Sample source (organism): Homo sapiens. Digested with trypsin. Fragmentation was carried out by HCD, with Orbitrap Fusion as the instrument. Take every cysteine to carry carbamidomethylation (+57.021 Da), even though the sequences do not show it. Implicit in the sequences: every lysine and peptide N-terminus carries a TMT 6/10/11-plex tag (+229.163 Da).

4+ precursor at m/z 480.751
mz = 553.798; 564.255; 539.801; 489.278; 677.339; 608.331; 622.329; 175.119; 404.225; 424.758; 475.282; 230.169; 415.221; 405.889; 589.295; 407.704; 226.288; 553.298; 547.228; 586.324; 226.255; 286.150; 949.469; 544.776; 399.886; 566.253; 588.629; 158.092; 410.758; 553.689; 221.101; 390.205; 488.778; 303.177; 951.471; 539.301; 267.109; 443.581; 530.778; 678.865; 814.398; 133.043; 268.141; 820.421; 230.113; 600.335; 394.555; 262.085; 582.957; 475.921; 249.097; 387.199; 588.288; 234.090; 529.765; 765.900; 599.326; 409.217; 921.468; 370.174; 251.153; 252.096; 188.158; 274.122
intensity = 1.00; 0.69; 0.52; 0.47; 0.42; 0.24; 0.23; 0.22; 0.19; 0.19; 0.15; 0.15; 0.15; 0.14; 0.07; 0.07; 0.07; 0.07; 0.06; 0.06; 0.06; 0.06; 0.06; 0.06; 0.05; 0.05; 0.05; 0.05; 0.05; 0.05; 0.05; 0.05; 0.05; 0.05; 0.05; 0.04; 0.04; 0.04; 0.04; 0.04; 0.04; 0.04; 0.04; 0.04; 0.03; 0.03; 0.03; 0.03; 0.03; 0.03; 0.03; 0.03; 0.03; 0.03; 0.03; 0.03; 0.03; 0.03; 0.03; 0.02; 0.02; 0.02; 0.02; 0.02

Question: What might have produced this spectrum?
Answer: CTKEEHLCTQR (99%)

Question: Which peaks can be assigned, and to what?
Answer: 175.119 [y1+], 303.177 [y2+], 404.225 [y3+], 564.255 [y4+], 677.339 [y5+], 814.398 [y6+], 407.704 [y6++], 765.900 [y10++], 390.205 [b1+], 424.758 [b3++], 489.278 [b4++], 553.798 [b5++], 622.329 [b6++], 415.221 [b6+++], 678.865 [b7++], 158.092 [y1-NH3+], 286.150 [y2-NH3+], 387.199 [y3-NH3+], 547.228 [y4-NH3+], 230.113 [TQ internal], 234.090 [CT-CO internal], 249.097 [EH-H2O internal], 262.085 [CT internal], 267.109 [EH internal], 274.122 [LC internal], 133.043 [immonium C(cam)], 230.169 [whole tag]

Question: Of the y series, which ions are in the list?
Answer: y1, y2, y3, y4, y5, y6 and y10.

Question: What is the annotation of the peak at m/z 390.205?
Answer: m/z 390.205: b1+, the first residue (C), charge 1+.

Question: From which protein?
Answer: Isoform 2 of Tropomyosin alpha-3 chain (TPM3, P06753-2), residues 226 to 236.